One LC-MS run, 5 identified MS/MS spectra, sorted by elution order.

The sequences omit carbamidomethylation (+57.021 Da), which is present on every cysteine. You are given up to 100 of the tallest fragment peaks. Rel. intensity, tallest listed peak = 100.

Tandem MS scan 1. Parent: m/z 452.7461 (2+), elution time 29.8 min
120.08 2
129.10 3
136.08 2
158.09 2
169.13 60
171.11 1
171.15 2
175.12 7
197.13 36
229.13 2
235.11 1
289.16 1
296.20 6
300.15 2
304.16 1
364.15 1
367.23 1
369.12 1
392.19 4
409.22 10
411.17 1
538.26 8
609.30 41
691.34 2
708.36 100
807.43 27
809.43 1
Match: PVVAEYAR
ID confidence: 99%
Molecular formula: C41H65N11O12
Backbone bonds with an ion: 6 of 7
Labelled peaks:
mz,ion
708.36,y6
169.13,a2
609.30,y5
197.13,b2
807.43,y7
409.22,y3
538.26,y4
175.12,y1
296.20,b3
392.19,y3-NH3
229.13,y2-NH3
300.15,internal VAE
158.09,y1-NH3
136.08,imm. Y
691.34,y6-NH3
171.11,internal VA
364.15,internal AEY
367.23,b4
235.11,internal YA

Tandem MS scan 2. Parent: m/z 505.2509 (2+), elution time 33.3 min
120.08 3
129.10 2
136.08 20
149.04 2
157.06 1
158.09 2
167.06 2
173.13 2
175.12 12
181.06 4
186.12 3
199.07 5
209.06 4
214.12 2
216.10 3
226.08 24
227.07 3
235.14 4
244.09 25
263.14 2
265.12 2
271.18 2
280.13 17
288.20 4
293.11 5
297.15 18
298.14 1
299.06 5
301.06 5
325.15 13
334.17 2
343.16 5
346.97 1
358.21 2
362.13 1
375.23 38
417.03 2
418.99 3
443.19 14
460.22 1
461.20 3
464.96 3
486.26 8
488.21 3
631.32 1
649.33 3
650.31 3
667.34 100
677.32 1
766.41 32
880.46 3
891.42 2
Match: ENVYESIR
ID confidence: 99%
Molecular formula: C43H68N12O16
Backbone bonds with an ion: 5 of 7
Labelled peaks:
mz,ion
667.34,y5
375.23,y3
766.41,y6
244.09,b2
226.08,b2-H2O
136.08,imm. Y
325.15,b3-H2O
175.12,y1
486.26,y4-H2O
293.11,internal YE
343.16,b3
288.20,y2
235.14,internal VY-CO
186.12,internal NV-CO
216.10,a2
227.07,b2-NH3
649.33,y5-H2O
488.21,b4-H2O
650.31,y5-NH3
358.21,y3-NH3
271.18,y2-NH3
265.12,internal YE-CO
158.09,y1-NH3
214.12,internal NV
334.17,y5²⁺
263.14,internal VY

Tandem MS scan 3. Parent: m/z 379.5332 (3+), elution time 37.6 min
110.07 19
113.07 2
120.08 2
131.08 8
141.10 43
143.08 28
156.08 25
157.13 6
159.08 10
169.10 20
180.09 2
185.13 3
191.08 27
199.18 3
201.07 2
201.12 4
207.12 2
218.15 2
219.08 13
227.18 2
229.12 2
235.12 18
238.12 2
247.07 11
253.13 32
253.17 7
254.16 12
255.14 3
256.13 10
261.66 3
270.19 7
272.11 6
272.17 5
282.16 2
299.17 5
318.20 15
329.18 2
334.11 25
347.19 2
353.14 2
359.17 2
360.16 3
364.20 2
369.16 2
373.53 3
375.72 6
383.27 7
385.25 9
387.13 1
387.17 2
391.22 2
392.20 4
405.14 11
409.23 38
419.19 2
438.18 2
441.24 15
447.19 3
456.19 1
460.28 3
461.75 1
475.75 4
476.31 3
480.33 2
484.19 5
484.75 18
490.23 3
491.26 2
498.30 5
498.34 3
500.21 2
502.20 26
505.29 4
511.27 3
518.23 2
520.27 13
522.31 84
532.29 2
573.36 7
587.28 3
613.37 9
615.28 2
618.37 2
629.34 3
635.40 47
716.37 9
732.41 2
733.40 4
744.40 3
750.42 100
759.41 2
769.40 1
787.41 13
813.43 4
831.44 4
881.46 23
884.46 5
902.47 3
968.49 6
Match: PASMDLLRPH
ID confidence: 99%
Molecular formula: C49H81N15O14S
Backbone bonds with an ion: 9 of 9
Labelled peaks:
mz,ion
750.42,y6
522.31,y4
635.40,y5
141.10,a2
409.23,y3
253.13,y2
191.08,internal SM-CO
502.20,b5
156.08,y1
334.11,internal SMD
881.46,y7
169.10,b2
110.07,imm. H
235.12,y2-H2O
484.75,y8²⁺
441.24,y7²⁺
318.20,y5²⁺
219.08,internal SM
520.27,y9²⁺
254.16,internal RP
247.07,internal MD
405.14,internal ASMD
256.13,b3
159.08,internal AS
131.08,internal AS-CO
383.27,internal LLR
270.19,internal LR
968.49,y8
375.72,y6²⁺
484.19,b5-H2O
498.30,internal DLLR
884.46,b8
201.12,internal DL-CO
475.75,y8-H2O²⁺
392.20,y3-NH3
733.40,y6-NH3
505.29,y4-NH3
511.27,y9-H2O²⁺
261.66,y4²⁺
360.16,internal MDL
373.53,precursor-H2O³⁺
199.18,internal LL-CO
447.19,internal SMDL
587.28,a6
387.17,b4
201.07,internal SM-H2O
369.16,b4-H2O
229.12,internal DL
615.28,b6
227.18,internal LL
238.12,b3-H2O
480.33,internal LLRP
359.17,a4
732.41,y6-H2O
391.22,y3-H2O
491.26,b9²⁺
618.37,y5-NH3

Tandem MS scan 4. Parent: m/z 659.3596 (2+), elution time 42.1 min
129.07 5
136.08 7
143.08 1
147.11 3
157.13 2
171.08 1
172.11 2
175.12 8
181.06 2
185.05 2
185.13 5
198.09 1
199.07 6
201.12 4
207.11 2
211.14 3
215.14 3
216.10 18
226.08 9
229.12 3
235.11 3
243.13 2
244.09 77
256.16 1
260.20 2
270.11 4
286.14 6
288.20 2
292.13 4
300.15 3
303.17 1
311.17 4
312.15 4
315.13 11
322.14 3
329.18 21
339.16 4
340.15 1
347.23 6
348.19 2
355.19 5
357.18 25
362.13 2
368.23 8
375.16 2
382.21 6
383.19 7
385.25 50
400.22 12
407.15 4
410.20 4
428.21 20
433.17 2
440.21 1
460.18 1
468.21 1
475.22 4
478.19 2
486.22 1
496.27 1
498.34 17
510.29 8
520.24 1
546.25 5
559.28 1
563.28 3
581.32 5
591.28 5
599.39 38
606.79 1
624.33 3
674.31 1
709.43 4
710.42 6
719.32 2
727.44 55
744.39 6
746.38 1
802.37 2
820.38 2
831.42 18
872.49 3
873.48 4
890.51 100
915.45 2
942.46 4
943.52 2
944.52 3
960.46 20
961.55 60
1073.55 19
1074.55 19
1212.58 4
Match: AGDLAYQTLPLR
ID confidence: 99%
Molecular formula: C59H96N16O18
Backbone bonds with an ion: 10 of 11
Labelled peaks:
mz,ion
890.51,y7
244.09,b3
961.55,y8
727.44,y6
385.25,y3
599.39,y5
357.18,b4
329.18,a4
428.21,b5
216.10,a3
498.34,y4
400.22,a5
226.08,b3-H2O
175.12,y1
368.23,y3-NH3
136.08,imm. Y
710.42,y6-NH3
286.14,internal GDL
591.28,b6
129.07,b2
185.13,internal LA
292.13,internal YQ
410.20,b5-H2O
201.12,internal DL-CO
709.43,y6-H2O
339.16,b4-H2O
873.48,y7-NH3
229.12,internal DL
944.52,y8-NH3
300.15,internal DLA
235.11,internal AY
563.28,a6
211.14,internal LP
872.49,y7-H2O
215.14,internal TL
802.37,b8-H2O
207.11,internal AY-CO
915.45,b9-H2O
157.13,internal LA-CO
288.20,y2
820.38,b8
348.19,internal LAY

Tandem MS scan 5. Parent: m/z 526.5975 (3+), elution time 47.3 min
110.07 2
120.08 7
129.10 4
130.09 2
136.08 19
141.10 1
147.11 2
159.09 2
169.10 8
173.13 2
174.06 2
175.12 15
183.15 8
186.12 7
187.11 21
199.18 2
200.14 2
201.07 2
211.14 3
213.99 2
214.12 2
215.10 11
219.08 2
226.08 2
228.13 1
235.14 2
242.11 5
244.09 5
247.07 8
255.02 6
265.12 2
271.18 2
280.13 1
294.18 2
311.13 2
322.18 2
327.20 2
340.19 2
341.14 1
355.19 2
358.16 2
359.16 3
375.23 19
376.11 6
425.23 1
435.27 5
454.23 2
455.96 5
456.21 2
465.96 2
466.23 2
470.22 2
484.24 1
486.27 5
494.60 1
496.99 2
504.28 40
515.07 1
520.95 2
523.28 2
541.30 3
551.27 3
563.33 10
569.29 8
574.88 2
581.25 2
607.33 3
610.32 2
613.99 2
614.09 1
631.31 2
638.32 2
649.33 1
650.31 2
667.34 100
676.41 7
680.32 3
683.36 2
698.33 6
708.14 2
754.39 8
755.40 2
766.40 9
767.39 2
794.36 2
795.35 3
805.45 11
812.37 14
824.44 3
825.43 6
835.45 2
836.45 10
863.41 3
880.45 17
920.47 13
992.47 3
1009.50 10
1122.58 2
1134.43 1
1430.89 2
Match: VDSGPLENVYESIR
ID confidence: 99%
Molecular formula: C68H108N18O25
Backbone bonds with an ion: 10 of 13
Labelled peaks:
mz,ion
667.34,y5
504.28,y4
187.11,a2
136.08,imm. Y
375.23,y3
880.45,y7
175.12,y1
812.37,b8
215.10,b2
1009.50,y8
766.40,y6
183.15,internal PL-CO
569.29,b6
186.12,internal NV-CO
698.33,b7
486.27,y4-H2O
244.09,internal EN
242.11,internal SGP
680.32,b7-H2O
795.35,b8-NH3
541.30,a6
863.41,y7-NH3
992.47,y8-NH3
211.14,internal PL
359.16,b4
456.21,b5
794.36,b8-H2O
340.19,internal PLE
454.23,internal PLEN
1122.58,y9
271.18,y2-NH3
610.32,y10²⁺
226.08,internal EN-H2O
214.12,internal NV
650.31,y5-NH3
649.33,y5-H2O
341.14,b4-H2O

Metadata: Biological source: Homo sapiens. The peptide ions were fragmented by HCD.